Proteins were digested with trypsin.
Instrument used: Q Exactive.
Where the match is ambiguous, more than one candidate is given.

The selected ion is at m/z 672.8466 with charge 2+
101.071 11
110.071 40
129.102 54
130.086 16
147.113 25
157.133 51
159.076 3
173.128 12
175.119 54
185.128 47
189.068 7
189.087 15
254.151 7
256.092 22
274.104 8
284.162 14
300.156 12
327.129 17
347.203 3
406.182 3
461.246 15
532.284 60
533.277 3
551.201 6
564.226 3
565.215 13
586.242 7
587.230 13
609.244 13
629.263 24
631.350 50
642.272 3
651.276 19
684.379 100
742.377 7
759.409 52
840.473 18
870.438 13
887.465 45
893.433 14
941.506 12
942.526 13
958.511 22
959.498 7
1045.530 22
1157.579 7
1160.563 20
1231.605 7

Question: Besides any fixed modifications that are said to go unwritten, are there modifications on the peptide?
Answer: Yes, deamidation on N3.

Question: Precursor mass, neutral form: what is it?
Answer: Neutral mass: 1343.679 Da; formula: (m/z − 1.00728) × 2.

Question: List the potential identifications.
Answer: IAN[Deamidated]SAQQVANTAR
Certainty: 0.99

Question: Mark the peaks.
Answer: 175.119: y1, 347.203: y3, 461.246: y4, 532.284: y5, 631.350: y6, 759.409: y7, 887.465: y8, 958.511: y9, 1045.530: y10, 1160.563: y11, 1231.605: y12, 185.128: b2, 300.156: b3, 742.377: y7-NH3, 870.438: y8-NH3, 157.133: a2, 159.076: internal-SA, 256.092: internal-AN[Deamidated]S-H2O, 274.104: internal-AN[Deamidated]S, 101.071: Q immonium

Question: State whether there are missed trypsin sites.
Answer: No missed cleavages.